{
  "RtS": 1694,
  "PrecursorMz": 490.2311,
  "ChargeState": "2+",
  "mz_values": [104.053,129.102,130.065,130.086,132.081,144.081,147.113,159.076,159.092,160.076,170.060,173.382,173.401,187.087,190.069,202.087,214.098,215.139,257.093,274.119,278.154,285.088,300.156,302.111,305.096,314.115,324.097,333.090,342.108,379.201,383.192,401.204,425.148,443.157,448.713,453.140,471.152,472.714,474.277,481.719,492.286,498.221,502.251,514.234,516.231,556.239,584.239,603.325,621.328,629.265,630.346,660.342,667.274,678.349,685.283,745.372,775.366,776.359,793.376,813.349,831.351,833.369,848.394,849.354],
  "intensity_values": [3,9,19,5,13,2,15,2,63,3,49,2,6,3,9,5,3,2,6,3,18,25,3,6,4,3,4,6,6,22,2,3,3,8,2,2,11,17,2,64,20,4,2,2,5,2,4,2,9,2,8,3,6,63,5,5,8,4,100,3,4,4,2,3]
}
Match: WN[+0.9840]GELTMK
How sure: high
Cleavages seen: 7 of 7 | Residues the ladder does not order: none
Assigned peaks: 147.113 [y1] | 278.154 [y2] | 379.201 [y3] | 492.286 [y4] | 621.328 [y5] | 678.349 [y6] | 793.376 [y7] | 302.111 [b2] | 129.102 [y1-H2O] | 130.086 [y1-NH3] | 474.277 [y4-H2O] | 660.342 [y6-H2O] | 775.366 [y7-H2O] | 285.088 [b2-NH3] | 342.108 [b3-NH3] | 471.152 [b4-NH3] | 584.239 [b5-NH3] | 685.283 [b6-NH3] | 274.119 [a2] | 481.719 [parent-NH3 2+] | 215.139 [internal LT] | 300.156 [internal GEL] | 401.204 [internal GELT] | 104.053 [immonium M] | 159.092 [immonium W]

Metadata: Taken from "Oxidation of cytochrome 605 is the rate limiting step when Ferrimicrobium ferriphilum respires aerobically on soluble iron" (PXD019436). The sample under study is from Ferrimicrobium acidiphilum DSM 19497. The sample: run type: fraction series; strain: DSM 19497; material: cells; fraction: basic reverse phase fraction 06. The peptides come from proteins digested with trypsin. The fragmentation method was HCD, and the measurements were made on Orbitrap Fusion.